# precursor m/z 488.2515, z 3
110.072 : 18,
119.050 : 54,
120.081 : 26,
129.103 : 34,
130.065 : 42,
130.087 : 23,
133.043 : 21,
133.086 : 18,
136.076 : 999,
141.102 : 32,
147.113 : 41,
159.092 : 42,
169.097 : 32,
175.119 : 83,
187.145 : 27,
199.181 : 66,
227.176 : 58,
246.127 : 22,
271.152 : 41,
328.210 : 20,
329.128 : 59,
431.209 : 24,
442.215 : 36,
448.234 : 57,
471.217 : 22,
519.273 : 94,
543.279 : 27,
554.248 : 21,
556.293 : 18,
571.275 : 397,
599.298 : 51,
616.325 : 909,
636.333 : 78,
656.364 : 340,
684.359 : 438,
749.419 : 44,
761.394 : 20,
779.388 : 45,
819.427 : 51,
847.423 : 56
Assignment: RNWNLYPAC[+57.0215]LR
Match probability: 99%
PTMs: carbamidomethylation on C9 | Molecular formula: C65H99N21O16S | Mass error: +1.9 ppm | Explained intensity: 86% | Species: Homo sapiens | Measured neutral mass: 1461.733 Da | Residues whose order the peaks leave open: R1-N2, W3-N4, C9-L10
Fragment matches: 175.119 = y1, 448.234 = y3, 519.273 = y4, 616.325 = y5, 779.388 = y6, 271.152 = b2, 571.275 = b4, 684.359 = b5, 847.423 = b6, 431.209 = y3-NH3, 599.298 = y5-NH3, 554.248 = b4-NH3, 543.279 = a4, 656.364 = a5, 819.427 = a6, 141.102 = internal PA-CO, 169.097 = internal PA, 329.128 = internal PAC[+57.0215], 442.215 = internal PAC[+57.0215]L, 133.043 = Imm-C(cam), 136.076 = Imm-Y, 159.092 = Imm-W

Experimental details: The sample comes from Homo sapiens. Experimental condition: strain: HEK293T; material: cells; method: Q Exactive, data-dependent MS/MS. The enzyme used for digestion was trypsin. Ions fragmented via HCD.